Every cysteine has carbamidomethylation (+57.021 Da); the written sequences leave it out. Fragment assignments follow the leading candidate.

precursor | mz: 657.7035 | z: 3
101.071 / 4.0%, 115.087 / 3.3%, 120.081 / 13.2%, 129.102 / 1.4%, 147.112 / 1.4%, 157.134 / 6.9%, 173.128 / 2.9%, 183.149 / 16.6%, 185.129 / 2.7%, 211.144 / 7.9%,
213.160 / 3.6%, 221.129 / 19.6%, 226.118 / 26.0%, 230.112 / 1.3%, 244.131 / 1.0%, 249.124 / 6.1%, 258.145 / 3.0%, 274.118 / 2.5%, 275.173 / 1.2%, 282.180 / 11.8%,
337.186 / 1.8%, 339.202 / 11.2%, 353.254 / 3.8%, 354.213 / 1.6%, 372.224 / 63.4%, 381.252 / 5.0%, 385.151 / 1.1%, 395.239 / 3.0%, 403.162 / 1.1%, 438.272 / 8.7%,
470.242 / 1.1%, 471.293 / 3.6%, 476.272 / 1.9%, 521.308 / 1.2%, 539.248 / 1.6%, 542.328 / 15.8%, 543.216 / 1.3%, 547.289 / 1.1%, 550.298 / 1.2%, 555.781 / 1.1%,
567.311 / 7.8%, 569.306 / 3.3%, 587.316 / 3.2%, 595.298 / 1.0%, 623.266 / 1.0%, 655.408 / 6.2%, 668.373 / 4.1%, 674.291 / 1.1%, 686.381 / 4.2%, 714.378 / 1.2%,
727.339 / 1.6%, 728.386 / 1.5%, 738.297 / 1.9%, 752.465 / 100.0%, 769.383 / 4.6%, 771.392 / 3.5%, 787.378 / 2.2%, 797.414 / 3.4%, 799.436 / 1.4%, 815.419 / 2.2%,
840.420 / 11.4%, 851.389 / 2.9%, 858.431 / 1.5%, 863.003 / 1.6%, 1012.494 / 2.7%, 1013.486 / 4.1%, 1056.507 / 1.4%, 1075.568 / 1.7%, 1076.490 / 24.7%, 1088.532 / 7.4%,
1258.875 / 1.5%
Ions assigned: [(101.071, "imm. Q"), (120.081, "imm. F"), (129.102, "y1-H2O"), (147.112, "y1"), (157.134, "internal-IA-CO"), (183.149, "internal-IP-CO"), (185.129, "internal-IA"), (211.144, "internal-IP"), (213.160, "internal-LV"), (221.129, "a2"), (226.118, "internal-PQ"), (249.124, "b2"), (258.145, "y2-NH3"), (275.173, "y2"), (282.180, "internal-PIA"), (339.202, "internal-PQL"), (354.213, "y3-H2O"), (372.224, "y3"), (381.252, "internal-PIAV"), (438.272, "internal-PQLV"), (471.293, "y4"), (542.328, "y5"), (567.311, "internal-PQLVE"), (569.306, "b5-H2O"), (587.316, "b5"), (655.408, "y6"), (668.373, "b6-H2O"), (686.381, "b6"), (714.378, "internal-PQLVEF"), (752.465, "y7"), (797.414, "b7-H2O"), (815.419, "b7"), (1088.532, "b10-H2O")]
Putative peptide: TFPQLVEFGSIPIAVPQK (confident, 99%)
Mods: none
Chemical formula: C94H147N21O25
Theoretical neutral mass: 1970.0877 Da
Explained intensity: 78%
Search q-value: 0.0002
Protein match: Uncharacterized protein, isoform B (Dmel\CG15824, Q9VPV1)
Residues: 536-553
Protein's organism: Drosophila melanogaster
Measured neutral mass: 1970.089 Da
Residues the ladder does not order: T1-F2, P3-L5, F8-I11

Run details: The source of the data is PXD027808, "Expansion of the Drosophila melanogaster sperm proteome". Sample source (organism): Drosophila melanogaster. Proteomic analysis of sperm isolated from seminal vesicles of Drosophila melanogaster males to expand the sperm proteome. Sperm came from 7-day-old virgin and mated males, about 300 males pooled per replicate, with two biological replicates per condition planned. Experimental condition: strain: w1118; material: sperm from seminal vesicles; time: 7 days old; medium: cornmeal medium. The protein sample was treated with trypsin for digestion. Data acquired on Q Exactive.